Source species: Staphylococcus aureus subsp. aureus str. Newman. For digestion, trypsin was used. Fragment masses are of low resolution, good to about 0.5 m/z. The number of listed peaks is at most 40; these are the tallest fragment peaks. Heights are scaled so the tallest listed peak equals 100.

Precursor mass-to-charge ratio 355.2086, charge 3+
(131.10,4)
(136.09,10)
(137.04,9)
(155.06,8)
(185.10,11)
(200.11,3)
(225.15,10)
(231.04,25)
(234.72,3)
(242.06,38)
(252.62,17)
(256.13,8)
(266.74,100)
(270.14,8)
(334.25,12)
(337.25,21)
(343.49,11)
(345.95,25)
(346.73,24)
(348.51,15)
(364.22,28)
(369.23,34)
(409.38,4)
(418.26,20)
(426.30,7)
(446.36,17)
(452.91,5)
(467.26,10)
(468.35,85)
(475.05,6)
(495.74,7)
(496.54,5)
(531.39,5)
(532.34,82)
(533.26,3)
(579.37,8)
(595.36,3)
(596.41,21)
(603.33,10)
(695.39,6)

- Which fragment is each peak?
  155.06 -> y1 +K[Label:13C(6)15N(2)], 270.14 -> y2 +D, 369.23 -> y3 +V, 185.10 -> y3^2, 603.33 -> y5 +AY, 364.22 -> b4, 231.04 -> b5^2 +P, 266.74 -> b6^2 +A, 695.39 -> b7 +Y, 446.36 -> b9-H2O^2, 532.34 -> y4 or b6, 136.09 -> immonium Y

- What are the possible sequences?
    K[Label:13C(6)15N(2)]GIGPAYVDK[Label:13C(6)15N(2)], confident

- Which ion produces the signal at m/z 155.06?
  Ion: y1. m/z: 155.06. Corresponds to the last residue (K), charge 1+.

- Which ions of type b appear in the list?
  b4, b5, b6 and b7.